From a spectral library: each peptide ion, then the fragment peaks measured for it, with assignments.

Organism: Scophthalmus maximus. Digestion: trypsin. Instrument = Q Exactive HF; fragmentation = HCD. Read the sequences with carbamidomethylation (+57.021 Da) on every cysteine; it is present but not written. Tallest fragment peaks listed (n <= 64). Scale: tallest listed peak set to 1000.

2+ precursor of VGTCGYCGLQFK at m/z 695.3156
972.4608 / 1000 <y8>
752.3762 / 540 <y6>
129.1021 / 485 <a2>
1132.4889 / 442 <y9>
294.1809 / 362 <y2>
566.7477 / 341 <y9 2+>
915.4383 / 330 <y7>
147.1126 / 306 <y1>
592.3463 / 287 <y5>
1290.5602 / 285 <y11>
636.7777 / 279 <y11-H2O 2+>
686.3140 / 219 <p-H2O 2+>
133.0430 / 209 <imm C(cam)>
157.0972 / 184 <b2>
662.8784 / 154
797.5106 / 145
262.0850 / 141 <int TC>
608.2626 / 138 <y10-H2O 2+>
422.2399 / 137 <y3>
1139.5363 / 131
258.1448 / 130 <b3>
119.0815 / 122
617.2700 / 119 <y10 2+>
120.0813 / 118 <imm F>
916.4533 / 113
937.4788 / 112
130.0865 / 106 <y1-NH3>
110.0714 / 103
405.2183 / 100
301.0984 / 98 <int GTC-H2O>
136.0759 / 97 <imm Y>
1233.5525 / 93
381.1230 / 92 <int CGY>
251.1518 / 92
261.1567 / 91
796.5095 / 83
218.0605 / 83 <int CG>
175.1193 / 81
212.1403 / 79
1015.5297 / 74
1014.5166 / 73
257.1621 / 72
319.1078 / 70 <int GTC>
223.1562 / 70
535.3261 / 66 <y4>
400.1657 / 63 <b4-H2O>
558.2391 / 63 <y9-NH3 2+>
159.0768 / 62 <int GT>
225.9646 / 60
586.7484 / 60
1161.6240 / 58
938.4553 / 57
213.1234 / 55
404.2304 / 55 <y3-H2O>
608.7726 / 54
902.4783 / 52
953.4741 / 52
620.2460 / 52 <b6-H2O>
677.3516 / 51
1343.5898 / 51
226.1189 / 51
131.0812 / 50 <int GT-CO>
592.2339 / 50
201.1233 / 50
ID confidence: 0.99

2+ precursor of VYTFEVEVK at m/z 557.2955
136.0756 / 1000 <imm Y>
851.4518 / 917 <y7>
235.1440 / 803 <a2>
169.0970 / 468
120.0806 / 448 <imm F>
618.3571 / 445
831.4678 / 407
750.4022 / 281 <y6>
141.1021 / 260
129.1022 / 258 <y1-H2O>
944.5566 / 246
263.1384 / 217 <b2>
1015.5651 / 214
147.1127 / 213 <y1>
1014.5132 / 196 <y8>
717.4282 / 189
825.4185 / 165
548.2997 / 153
396.2244 / 144
175.1188 / 142
603.3453 / 138
539.3586 / 129
662.3218 / 127
246.1810 / 123 <y2>
670.3893 / 117
282.1842 / 114
887.4893 / 114
498.7643 / 113
474.2971 / 102 <y4>
199.1818 / 100
233.1670 / 98
159.0928 / 97
495.2989 / 97
606.2863 / 97
173.1298 / 90
228.1365 / 90
751.4150 / 90
110.0715 / 88
801.4724 / 86
639.3431 / 86
872.4842 / 83
201.1245 / 82 <int EV-CO>
378.1713 / 80
483.7629 / 80
999.4863 / 79
996.5226 / 77
130.0870 / 75 <y1-NH3>
448.2564 / 74
207.1140 / 73
1016.6046 / 73
288.2050 / 72
283.1456 / 71
688.3886 / 70
436.7415 / 68
227.1762 / 67
229.1198 / 67 <int EV>
221.1297 / 65
258.1453 / 60
375.2275 / 59 <y3>
133.0618 / 57
765.3692 / 56
775.4130 / 56
183.1501 / 54
265.1200 / 54 <int YT>
ID confidence: 0.99

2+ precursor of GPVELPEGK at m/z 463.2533
127.0866 / 1000 <a2>
155.0815 / 691 <b2>
221.1285 / 592
430.2302 / 577 <y4>
672.3607 / 543 <y6>
671.3821 / 441
676.3708 / 430
771.4292 / 425 <y7>
226.1550 / 340 <a3>
543.3141 / 279 <y5>
120.0810 / 272
129.1021 / 251 <y1-H2O>
675.3641 / 241
254.1504 / 210 <b3>
147.1125 / 178 <y1>
136.0756 / 169
204.1347 / 143 <y2>
770.4495 / 126
175.1193 / 123
157.1339 / 119
654.3457 / 118 <y6-H2O>
110.0714 / 116
434.7427 / 110 <y8 2+>
600.3469 / 109
640.3069 / 109
169.1341 / 106 <int PV-CO>
414.2379 / 100
249.1241 / 83
440.2605 / 74
234.1452 / 73
343.1618 / 66
322.1883 / 62
130.0863 / 62 <y1-NH3>
383.1968 / 61 <b4>
430.7201 / 59
412.2209 / 56 <y4-H2O>
232.1408 / 54
315.1663 / 54 <y3-H2O>
226.1175 / 53
400.2568 / 53
650.3585 / 53
823.4364 / 52
158.0929 / 51
197.1293 / 48 <int PV>
302.1352 / 47
155.0965 / 45
347.1660 / 45
201.1239 / 41
219.0806 / 41
584.3227 / 40
591.3239 / 39
525.3064 / 38 <y5-H2O>
244.1293 / 38
225.9707 / 37
261.1569 / 37
141.1020 / 37
173.1284 / 37
284.1260 / 36 <int PEG>
460.2486 / 36
453.7492 / 36
227.1030 / 36 <int PE>
575.2781 / 36
454.2221 / 36
602.3575 / 35
ID confidence: 0.99